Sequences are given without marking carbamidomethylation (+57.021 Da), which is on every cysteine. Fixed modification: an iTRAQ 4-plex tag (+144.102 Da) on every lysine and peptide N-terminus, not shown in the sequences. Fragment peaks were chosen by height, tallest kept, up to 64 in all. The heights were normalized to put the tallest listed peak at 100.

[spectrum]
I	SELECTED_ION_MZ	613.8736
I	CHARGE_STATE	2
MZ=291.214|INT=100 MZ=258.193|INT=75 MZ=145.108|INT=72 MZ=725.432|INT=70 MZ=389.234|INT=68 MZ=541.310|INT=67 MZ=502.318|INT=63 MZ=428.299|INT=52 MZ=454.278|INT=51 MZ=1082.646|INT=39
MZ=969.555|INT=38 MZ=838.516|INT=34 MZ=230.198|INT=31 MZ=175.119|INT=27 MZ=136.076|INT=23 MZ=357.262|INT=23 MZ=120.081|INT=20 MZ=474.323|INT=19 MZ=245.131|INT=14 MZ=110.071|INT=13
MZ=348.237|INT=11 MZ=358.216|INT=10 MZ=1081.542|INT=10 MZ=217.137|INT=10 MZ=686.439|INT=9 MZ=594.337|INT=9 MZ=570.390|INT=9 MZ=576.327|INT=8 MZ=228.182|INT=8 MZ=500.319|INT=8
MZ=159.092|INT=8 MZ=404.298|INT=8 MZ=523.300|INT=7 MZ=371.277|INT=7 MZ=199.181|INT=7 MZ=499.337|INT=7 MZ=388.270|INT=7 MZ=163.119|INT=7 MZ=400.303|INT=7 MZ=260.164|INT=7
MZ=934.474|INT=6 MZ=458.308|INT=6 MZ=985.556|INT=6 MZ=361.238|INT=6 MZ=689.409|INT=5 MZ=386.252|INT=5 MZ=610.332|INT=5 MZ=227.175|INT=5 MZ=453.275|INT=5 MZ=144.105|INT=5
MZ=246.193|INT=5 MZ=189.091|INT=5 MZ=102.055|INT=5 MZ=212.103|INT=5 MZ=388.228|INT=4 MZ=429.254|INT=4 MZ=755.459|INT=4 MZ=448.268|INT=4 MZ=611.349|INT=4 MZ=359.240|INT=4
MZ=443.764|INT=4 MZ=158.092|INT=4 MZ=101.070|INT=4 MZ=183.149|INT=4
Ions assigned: 291.214 (y(1)), 258.193 (b(1)), 145.108 (cleaved tag), 725.432 (y(5)), 389.234 (b(2)), 541.310 (y(3)), 502.318 (b(3)), 454.278 (y(2)), 969.555 (y(7)), 838.516 (y(6)), 230.198 (a(1)), 136.076 (imm Y), 474.323 (a(3)), 245.131 (internal MI), 358.216 (internal MIL), 217.137 (internal MI-CO), 686.439 (b(5)), 594.337 (y(4)-H2O), 523.300 (y(3)-H2O), 199.181 (internal IL-CO), 361.238 (a(2)), 227.175 (internal IL), 429.254 (internal MILA), 755.459 (b(6)-H2O)
Best match: LMILASYK
Conf.: near certain
Formula: C52[13C]6H99N11[15N]2O13S | Mass error: -1.8 ppm | Share of listed intensity explained: 68% | Cleavages seen: 6 of 7 | Observed mass: 1225.733 Da | Order taken from the database: L4-A5

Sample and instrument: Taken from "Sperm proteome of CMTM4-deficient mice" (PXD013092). Material from Mus musculus was analysed. The sample: material: sperm; itraq mix: Cmtm4 knockout and wild type. Digestion of the proteins employed trypsin. Data were collected on Q Exactive.